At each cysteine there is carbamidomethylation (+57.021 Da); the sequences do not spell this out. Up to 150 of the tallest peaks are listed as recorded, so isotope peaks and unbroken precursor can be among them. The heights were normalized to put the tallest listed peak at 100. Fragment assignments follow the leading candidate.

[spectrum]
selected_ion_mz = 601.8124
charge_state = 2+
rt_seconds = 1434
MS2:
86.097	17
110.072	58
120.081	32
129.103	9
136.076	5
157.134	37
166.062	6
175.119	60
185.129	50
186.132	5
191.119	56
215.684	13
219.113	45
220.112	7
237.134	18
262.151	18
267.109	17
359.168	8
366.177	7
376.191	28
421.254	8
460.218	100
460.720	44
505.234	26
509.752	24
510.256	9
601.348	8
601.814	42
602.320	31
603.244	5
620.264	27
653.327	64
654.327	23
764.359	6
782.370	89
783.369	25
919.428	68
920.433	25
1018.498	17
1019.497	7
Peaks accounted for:
immonium L/I 86.10
immonium H 110.07
immonium Y 136.08
a2 157.13
y1 175.12
b2 185.13
b2 M+1 186.13
int. VH 237.13
int. HE 267.11
int. VHE 366.18
b4 421.25
y7^2+ 460.22
y7^2+ M+1 460.72
y8^2+ 509.75
y8^2+ M+1 510.26
parent^2+ 601.81
parent^2+ M+1 602.32
y5 653.33
y5 M+1 654.33
y6-18 764.36
y6 782.37
y6 M+1 783.37
y7 919.43
y7 M+1 920.43
y8 1018.50
y8 M+1 1019.50
Peptide matches:
  ALVHESIYDR, 99%
Modifications: none | Elemental formula: C53H83N15O17 | Calculated monoisotopic mass: 1201.6091 Da | Backbone bonds with an ion: 5 of 9 | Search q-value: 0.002 | Observed mass: 1201.610 Da

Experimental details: Sample details: organism: biofilm bacterial community (Sphingomonas, Caulobacter, Acidovorax); material: biofilm scraped from pool wall; setting: storage pool for radioactive materials in a nuclear facility. Digestion enzyme: trypsin. Spectra were acquired on Q Exactive HF.